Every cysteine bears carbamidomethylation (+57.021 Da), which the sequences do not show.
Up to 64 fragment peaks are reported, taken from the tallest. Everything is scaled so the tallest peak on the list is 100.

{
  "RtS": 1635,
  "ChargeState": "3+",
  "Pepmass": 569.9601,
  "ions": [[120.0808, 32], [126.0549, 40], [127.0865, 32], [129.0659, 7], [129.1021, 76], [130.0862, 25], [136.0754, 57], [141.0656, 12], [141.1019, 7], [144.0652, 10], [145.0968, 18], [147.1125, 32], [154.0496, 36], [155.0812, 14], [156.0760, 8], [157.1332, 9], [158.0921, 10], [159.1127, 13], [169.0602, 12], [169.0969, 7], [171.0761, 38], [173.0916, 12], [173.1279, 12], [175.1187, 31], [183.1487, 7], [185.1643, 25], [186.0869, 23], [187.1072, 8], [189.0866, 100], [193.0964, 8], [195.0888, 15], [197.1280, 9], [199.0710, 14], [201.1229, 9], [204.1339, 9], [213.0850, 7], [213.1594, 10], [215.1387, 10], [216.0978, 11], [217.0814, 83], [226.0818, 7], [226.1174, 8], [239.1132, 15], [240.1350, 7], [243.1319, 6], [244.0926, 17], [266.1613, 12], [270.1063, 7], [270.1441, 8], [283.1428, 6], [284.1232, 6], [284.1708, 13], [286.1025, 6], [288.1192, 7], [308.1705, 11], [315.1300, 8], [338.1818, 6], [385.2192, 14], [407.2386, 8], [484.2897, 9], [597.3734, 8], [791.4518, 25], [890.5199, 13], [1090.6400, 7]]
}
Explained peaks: [(147.1125, "y_1 +K"), (284.1708, "y_2 +H"), (385.2192, "y_3 +T"), (484.2897, "y_4 +V"), (597.3734, "y_5 +L"), (791.4518, "y_7 +GH"), (890.5199, "y_8 +V"), (1090.6400, "y_10 +SL"), (217.0814, "b_2 +SE"), (288.1192, "b_3 +A"), (129.1021, "y_1-H2O"), (130.0862, "y_1-NH3"), (266.1613, "y_2-H2O"), (199.0710, "b_2-H2O"), (270.1063, "b_3-H2O"), (189.0866, "a_2"), (308.1705, "int. GHL"), (315.1300, "int. EAN"), (338.1818, "int. VTH"), (407.2386, "int. LVGH")]
Rank 1: SEANESSLVGHLVTHK - 99%
Formula: C72H118N22O26
Intensity explained: 42%
Bonds covered: 10 of 15

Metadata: Protein cleavage by trypsin. Tandem mass spectra were obtained by HCD.